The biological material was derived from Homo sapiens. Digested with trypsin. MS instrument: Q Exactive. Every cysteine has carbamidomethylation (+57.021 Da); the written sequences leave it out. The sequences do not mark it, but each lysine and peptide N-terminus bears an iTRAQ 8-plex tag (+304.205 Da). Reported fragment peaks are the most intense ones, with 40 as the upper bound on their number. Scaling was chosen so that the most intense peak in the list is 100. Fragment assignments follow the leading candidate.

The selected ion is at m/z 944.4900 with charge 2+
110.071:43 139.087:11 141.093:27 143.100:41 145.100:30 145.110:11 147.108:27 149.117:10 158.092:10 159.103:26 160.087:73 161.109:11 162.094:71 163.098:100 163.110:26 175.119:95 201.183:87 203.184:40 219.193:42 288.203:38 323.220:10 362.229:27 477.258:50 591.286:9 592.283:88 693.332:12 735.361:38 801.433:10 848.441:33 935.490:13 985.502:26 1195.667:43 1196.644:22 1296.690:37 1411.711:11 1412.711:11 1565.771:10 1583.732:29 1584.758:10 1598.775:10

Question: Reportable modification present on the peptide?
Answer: No, none to report.

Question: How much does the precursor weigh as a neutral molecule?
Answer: It is 1886.965 Da, since (m/z − 1.00728) × 2 gives that value.

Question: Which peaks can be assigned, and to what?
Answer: 110.071 (H immonium), 158.092 (y1-NH3+), 175.119 (y1+), 362.229 (b1+), 477.258 (b2+), 592.283 (b3+), 693.332 (b4+), 735.361 (y7+), 848.441 (y8+), 935.490 (p-H2O++), 985.502 (y9+), 1296.690 (y12+), 1411.711 (y13+), 1412.711 (y13+ isotope)

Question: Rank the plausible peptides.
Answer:
  GDDTPLHLAASHGHR, very high

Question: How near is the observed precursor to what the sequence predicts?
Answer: Theoretical m/z = 944.4900, thus error = 0.0 ppm.

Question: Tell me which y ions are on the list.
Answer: y1, y7, y8, y9, y12 and y13.

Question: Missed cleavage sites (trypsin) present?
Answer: Zero.

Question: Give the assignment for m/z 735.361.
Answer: m/z 735.361, ion y7+, the last 7 residues (AASHGHR), charge 1+.